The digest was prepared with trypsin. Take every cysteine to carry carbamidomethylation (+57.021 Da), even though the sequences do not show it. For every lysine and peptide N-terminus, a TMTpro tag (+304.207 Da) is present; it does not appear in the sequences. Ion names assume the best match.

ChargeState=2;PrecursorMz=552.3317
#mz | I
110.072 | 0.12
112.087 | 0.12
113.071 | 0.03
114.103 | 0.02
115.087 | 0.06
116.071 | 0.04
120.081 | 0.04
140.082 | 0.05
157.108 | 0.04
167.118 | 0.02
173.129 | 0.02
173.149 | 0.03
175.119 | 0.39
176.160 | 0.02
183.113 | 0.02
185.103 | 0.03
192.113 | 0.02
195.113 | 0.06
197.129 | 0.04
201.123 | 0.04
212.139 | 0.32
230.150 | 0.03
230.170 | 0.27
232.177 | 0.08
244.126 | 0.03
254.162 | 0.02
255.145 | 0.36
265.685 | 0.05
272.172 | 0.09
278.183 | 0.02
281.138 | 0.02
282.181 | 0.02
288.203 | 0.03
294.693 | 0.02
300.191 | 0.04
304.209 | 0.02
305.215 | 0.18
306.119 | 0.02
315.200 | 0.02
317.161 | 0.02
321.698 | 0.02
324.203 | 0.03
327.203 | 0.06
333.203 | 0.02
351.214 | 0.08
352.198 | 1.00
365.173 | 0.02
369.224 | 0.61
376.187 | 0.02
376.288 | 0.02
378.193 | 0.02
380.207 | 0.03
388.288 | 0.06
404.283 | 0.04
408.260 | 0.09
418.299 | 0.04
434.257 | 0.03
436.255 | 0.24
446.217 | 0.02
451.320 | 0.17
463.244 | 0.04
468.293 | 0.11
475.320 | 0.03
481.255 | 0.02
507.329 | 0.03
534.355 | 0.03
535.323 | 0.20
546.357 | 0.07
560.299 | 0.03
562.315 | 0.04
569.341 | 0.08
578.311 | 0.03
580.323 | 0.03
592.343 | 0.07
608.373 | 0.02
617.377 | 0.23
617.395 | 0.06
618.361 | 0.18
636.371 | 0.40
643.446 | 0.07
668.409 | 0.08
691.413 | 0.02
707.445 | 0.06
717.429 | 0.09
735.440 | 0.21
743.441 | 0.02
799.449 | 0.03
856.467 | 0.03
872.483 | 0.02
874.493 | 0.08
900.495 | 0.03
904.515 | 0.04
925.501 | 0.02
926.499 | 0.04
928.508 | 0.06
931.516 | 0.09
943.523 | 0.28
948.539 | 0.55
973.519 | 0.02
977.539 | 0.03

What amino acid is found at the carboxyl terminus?
Arginine, symbol R.

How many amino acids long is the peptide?
A total of 7 residues.

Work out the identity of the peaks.
175.119 y(1) | 272.172 y(2) | 369.224 y(3) | 468.293 y(4) | 569.341 y(5) | 668.409 y(6) | 436.255 b(1) | 535.323 b(2) | 636.371 b(3) | 735.440 b(4) | 157.108 y(1)-H2O | 254.162 y(2)-H2O | 255.145 y(2)-NH3 | 351.214 y(3)-H2O | 352.198 y(3)-NH3 | 618.361 b(3)-H2O | 717.429 b(4)-H2O | 408.260 a(1) | 507.329 a(2) | 608.373 a(3) | 707.445 a(4) | 167.118 internal-PP-CO | 173.129 internal-VT-CO | 183.113 internal-VT-H2O | 195.113 internal-PP | 197.129 internal-VP | 201.123 internal-VT | 282.181 internal-VTV-H2O | 300.191 internal-VTV | 112.087 imm. R-NH3 | 305.215 cleaved tag

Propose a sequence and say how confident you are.
MVTVPPR
Conf.: near certain

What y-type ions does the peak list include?
y1, y2, y3, y4, y5 and y6.

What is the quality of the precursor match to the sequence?
Calculation gives m/z 552.3319, hence an error of -0.4 ppm.